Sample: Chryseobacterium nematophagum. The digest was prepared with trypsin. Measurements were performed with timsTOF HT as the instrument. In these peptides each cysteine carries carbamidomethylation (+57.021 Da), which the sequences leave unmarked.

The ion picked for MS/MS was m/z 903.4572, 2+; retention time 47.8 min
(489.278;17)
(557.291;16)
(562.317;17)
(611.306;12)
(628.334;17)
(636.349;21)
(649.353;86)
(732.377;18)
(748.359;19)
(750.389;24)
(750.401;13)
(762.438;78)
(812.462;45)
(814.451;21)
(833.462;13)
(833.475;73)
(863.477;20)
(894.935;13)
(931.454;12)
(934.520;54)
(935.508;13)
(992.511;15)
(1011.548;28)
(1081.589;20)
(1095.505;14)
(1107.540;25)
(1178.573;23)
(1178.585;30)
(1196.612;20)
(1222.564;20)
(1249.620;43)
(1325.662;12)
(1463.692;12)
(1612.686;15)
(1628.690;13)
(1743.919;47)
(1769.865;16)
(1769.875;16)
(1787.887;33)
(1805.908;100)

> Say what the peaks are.
- y4, 489.278
- b5, 557.291
- b6-17, 611.306
- b6, 628.334
- y5, 636.349
- y6-18, 732.377
- y6, 750.389
- y7, 863.477
- precursor-17^2+, 894.935
- y8, 992.511
- y9, 1107.540
- y10, 1178.585
- y11, 1249.620
- precursor, 1805.908

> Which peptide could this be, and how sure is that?
LLDNTAADQ[Deamidated]LNFSNLR [99%]

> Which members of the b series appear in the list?
b5 and b6.

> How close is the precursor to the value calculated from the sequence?
Error +2.4 ppm vs. calculated m/z 903.4550.